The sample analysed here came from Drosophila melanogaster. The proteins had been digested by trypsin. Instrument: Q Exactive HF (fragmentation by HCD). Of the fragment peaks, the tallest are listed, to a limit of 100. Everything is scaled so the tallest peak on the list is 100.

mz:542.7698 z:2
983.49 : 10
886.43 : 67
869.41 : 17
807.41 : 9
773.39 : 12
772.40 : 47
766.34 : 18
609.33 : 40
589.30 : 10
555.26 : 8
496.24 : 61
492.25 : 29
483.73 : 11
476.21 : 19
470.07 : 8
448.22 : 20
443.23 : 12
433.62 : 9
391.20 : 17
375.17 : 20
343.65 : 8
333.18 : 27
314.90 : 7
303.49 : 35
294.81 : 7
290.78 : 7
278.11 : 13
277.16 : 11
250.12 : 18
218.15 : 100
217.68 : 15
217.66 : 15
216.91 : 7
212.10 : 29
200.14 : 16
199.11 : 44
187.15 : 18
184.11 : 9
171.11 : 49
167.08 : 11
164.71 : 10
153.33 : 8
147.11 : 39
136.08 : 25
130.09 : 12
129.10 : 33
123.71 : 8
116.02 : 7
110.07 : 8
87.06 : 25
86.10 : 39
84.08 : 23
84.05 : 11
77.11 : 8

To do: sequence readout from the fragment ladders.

The precursor is at m/z 542.7698, its charge is 2+, and its neutral mass is 1083.525 Da.

y series read C-terminus first; origin at water plus a proton (19.018):
y1 147.11: +128.09 = K
y2 218.15: +71.04 = A
y3 333.18: +115.03 = D
y4 496.24: +163.06 = Y
y5 609.33: +113.09 = L/I
y6 772.40: +163.07 = Y
y7 886.43: +114.03 = N
y8 983.49: +97.06 = P
From: last y ion; to: whole peptide (MH+); difference: 101.04 = T

Here is the b series, read from the N-terminus and starting from a proton (1.007):
b2 199.11: +198.10 = possibly P + T (order not shown)
b4 476.21: +277.10 = possibly N + Y (order not shown)
b5 589.30: +113.09 = L/I

TPNYIYDAK, calculated mass 1083.524 Da, is the peptide that was matched. Telling L from I takes more than these masses.

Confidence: 0.99
Fragment matches: 84.08 imm. K-NH3, 86.10 imm. L/I, 87.06 imm. N, 129.10 y1-H2O, 130.09 y1-NH3, 136.08 imm. Y, 147.11 y1, 171.11 a2, 184.11 PN-CO internal, 199.11 b2, 200.14 y2-H2O, 212.10 PN internal, 218.15 y2, 250.12 NY-CO internal, 277.16 YI internal, 278.11 NY internal, 333.18 y3, 375.17 PNY internal, 391.20 NYI internal, 448.22 a4, 476.21 b4, 483.73 y8-NH3^2, 492.25 y8^2, 496.24 y4, 589.30 b5, 609.33 y5, 766.34 PNYIYD internal, 772.40 y6, 869.41 y7-NH3, 886.43 y7, 983.49 y8